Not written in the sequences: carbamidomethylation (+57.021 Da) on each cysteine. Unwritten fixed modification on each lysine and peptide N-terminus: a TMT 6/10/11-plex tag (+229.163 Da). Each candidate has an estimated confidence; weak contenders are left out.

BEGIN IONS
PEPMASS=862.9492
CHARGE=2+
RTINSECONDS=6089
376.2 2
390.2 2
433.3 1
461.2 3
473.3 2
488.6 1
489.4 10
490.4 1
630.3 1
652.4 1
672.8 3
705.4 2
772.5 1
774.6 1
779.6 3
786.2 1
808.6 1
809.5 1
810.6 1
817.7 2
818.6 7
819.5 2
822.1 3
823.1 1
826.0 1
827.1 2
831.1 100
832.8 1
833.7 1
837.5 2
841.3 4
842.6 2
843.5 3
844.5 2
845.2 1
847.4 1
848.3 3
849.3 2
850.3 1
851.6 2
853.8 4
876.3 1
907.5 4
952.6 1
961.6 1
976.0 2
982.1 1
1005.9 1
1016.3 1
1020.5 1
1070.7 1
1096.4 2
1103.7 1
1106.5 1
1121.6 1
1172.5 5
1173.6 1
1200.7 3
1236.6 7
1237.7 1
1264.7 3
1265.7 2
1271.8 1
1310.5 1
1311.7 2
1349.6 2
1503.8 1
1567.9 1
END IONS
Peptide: CAPM(+15.99)SDLTDLK (0.99)
Modified residues: oxidation on M4
Formula: C67[13C]8H127N15[15N]2O24S2
Theoretical neutral mass: 1723.8890 Da
Matched intensity: 19%
Residues whose order the peaks leave open: P3-D6, L7-D9
What each peak is:
376.2,y(1)
489.4,y(2)
818.6,y(5)
1264.7,y(9)
390.2,b(1)
461.2,b(2)
907.5,b(6)
1236.6,b(9)
490.4,y(2)+i
819.5,y(5)+i
1237.7,b(9)+i
1265.7,y(9)+i

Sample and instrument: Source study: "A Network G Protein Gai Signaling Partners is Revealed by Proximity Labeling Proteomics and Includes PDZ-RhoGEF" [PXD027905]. Sampled organism(s): Homo sapiens. Proteins were digested with trypsin. Instrument: Orbitrap Fusion; fragmentation: CID. Fragment masses are of low resolution, good to about 0.5 m/z.